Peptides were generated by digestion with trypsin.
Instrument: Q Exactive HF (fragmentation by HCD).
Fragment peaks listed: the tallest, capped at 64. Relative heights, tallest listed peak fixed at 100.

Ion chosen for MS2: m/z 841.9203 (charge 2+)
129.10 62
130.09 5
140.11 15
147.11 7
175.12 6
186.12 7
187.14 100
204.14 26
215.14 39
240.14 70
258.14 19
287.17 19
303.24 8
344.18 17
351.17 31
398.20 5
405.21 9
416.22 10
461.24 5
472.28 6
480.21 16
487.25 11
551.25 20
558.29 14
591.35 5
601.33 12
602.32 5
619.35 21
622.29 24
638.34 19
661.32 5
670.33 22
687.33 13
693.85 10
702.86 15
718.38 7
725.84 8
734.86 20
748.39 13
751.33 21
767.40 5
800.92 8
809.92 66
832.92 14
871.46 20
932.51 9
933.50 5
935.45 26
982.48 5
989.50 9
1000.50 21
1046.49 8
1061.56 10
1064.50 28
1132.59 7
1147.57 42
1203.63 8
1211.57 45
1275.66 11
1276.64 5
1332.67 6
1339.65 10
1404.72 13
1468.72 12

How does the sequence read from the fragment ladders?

From precursor m/z 841.9203 and charge 2+, the neutral mass comes to 1681.826 Da.

Reading from the C-terminal end, the y series starts at water plus a proton (19.018):
y1 147.11: +128.09 = K
y2 204.14: +57.03 = G
y3 351.17: +147.03 = M(+15.99)
y4 480.21: +129.04 = E
y5 551.25: +71.04 = A
y6 622.29: +71.04 = A
y7 751.33: +129.04 = E
y(n) 935.45: +184.12 = a gap that could be A + L/I
y(n) 1064.50: +129.05 = E
y(n) 1211.57: +147.07 = F
y(n) 1339.65: +128.08 = K
Step from the final y ion to the whole peptide (MH+): 343.18 = an unread stretch

Beginning at a proton (1.007), read the b ions from the N-terminus:
b2 215.14: +214.13 = a gap that could be L/I + T
b3 344.18: +129.04 = E
b4 472.28: +128.10 = K
b5 619.35: +147.07 = F
b6 748.39: +129.04 = E
b(n) 932.51: +184.12 = a gap that could be A + L/I
b(n) 1061.56: +129.05 = E
b(n) 1132.59: +71.03 = A
b(n) 1203.63: +71.04 = A
b(n) 1332.67: +129.04 = E
Subtract the last b ion from the whole peptide (MH+, less water): 332.15 = an unread stretch

Result: (214.13 Da)EKFE(184.12 Da)EAAEM(+15.99)GK, incomplete where a mass is shown.

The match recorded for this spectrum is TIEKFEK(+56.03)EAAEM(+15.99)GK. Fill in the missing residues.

Gap 214.13 -> TI (214.132)
Gap 184.12 -> K(+56.03) (184.121)
Peptide mass: 1681.823 Da (calculated).

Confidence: 90%
Peak assignments:
- 187.14: a2
- 240.14: int(EK-H2O)
- 809.92: prec-CH4SO^2+
- 129.10: y1-H2O
- 1211.57: y10
- 1147.57: y10-CH4SO
- 215.14: b2
- 351.17: y3
- 1064.50: y9
- 204.14: y2
- 935.45: y8
- 622.29: y6
- 670.33: y11^2+
- 751.33: y7
- 1000.50: y9-CH4SO
- 619.35: b5
- 734.86: y12^2+
- 871.46: y8-CH4SO
- 551.25: y5
- 258.14: int(EK)
- 287.17: y3-CH4SO
- 638.34: y11-CH4SO^2+
- 344.18: b3
- 480.21: y4
- 702.86: y12-CH4SO^2+
- 558.29: b9-NH3^2+
- 832.92: prec-H2O^2+
- 687.33: y7-CH4SO
- 748.39: b6
- 1468.72: y12
- 601.33: b5-H2O
- 487.25: y5-CH4SO
- 1275.66: y11-CH4SO
- 1339.65: y11
- 1061.56: b8
- 416.22: y4-CH4SO
- 932.51: b7
- 405.21: int(EKF)
- 1203.63: b10
- 725.84: y12-H2O^2+
- 1046.49: y9-H2O
- 186.12: y2-H2O
- 1132.59: b9
- 147.11: y1
- 1332.67: b11
- 472.28: b4
- 591.35: a5
- 602.32: b10^2+
- 130.09: y1-NH3